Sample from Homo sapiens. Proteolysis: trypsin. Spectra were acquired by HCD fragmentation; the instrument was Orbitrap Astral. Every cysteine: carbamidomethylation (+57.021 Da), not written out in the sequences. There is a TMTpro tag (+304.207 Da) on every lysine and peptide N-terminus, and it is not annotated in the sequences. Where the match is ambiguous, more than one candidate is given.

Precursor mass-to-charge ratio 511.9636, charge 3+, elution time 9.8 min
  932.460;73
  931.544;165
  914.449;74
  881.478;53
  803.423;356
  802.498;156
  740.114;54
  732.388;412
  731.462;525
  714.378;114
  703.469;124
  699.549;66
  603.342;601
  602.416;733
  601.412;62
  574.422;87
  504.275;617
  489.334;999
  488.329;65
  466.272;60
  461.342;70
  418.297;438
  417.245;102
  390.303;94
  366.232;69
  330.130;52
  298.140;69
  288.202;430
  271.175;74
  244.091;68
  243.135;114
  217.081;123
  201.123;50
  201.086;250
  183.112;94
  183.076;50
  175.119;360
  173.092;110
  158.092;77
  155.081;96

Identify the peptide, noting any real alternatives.
LALEAEVSELR [0.99]

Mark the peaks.
489.334 [b2], 602.416 [b3], 504.275 [y4], 603.342 [y5], 731.462 [b4], 418.297 [b1], 288.202 [y2], 732.388 [y6], 175.119 [y1], 803.423 [y7], 201.086 [EA internal], 931.544 [b6], 802.498 [b5], 703.469 [a4], 217.081 [SE internal], 243.135 [LE internal], 714.378 [y6-H2O], 173.092 [EA-CO internal], 417.245 [y3], 390.303 [a1], 574.422 [a3], 158.092 [y1-NH3], 271.175 [y2-NH3], 914.449 [y8-H2O], 932.460 [y8], 461.342 [a2], 330.130 [EAE internal], 183.076 [EA-H2O internal]

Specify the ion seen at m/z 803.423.
The identity of the m/z 803.423 peak is y7: the last 7 residues (AEVSELR), charge 1+.

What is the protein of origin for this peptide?
Myosin-14 (MYH14, Q7Z406), residues 1244 to 1254.